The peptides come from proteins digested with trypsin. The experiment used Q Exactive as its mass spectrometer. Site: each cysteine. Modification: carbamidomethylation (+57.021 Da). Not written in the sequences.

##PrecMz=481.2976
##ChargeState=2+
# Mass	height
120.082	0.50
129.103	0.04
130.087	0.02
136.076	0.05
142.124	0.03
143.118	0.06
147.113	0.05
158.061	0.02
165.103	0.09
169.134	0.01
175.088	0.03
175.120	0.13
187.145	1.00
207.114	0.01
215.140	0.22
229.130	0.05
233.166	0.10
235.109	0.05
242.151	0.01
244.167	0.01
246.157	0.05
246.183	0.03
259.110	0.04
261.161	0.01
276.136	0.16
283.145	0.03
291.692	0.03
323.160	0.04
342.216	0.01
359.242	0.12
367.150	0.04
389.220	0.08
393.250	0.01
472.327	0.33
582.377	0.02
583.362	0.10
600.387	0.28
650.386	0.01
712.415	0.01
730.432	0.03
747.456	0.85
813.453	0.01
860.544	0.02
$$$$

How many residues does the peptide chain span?
Peptide length = 8 residues.

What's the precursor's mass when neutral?
960.581 Da, which is the difference m/z − 1.00728 multiplied by 2.

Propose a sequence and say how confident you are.
TLFQLIAR
Chance of being right: 99%
Next best: none in contention

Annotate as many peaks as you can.
  120.08 imm. F
  175.12 y1
  187.15 a2
  215.14 b2
  229.13 y2-NH3
  233.17 internal-LF-CO
  242.15 internal-QL
  246.16 y2
  261.16 internal-LF
  276.14 internal-FQ
  342.22 y3-NH3
  359.24 y3
  389.22 internal-LFQ
  472.33 y4
  583.36 y5-NH3
  600.39 y5
  730.43 y6-NH3
  747.46 y6
  860.54 y7

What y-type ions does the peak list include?
y1, y2, y3, y4, y5, y6 and y7.

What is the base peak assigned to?
Ion: a2. m/z: 187.145. Corresponds to the first 2 residues (TL), charge 1+, minus CO.

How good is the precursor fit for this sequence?
The error is +5.2 ppm relative to the theoretical m/z of 481.2951.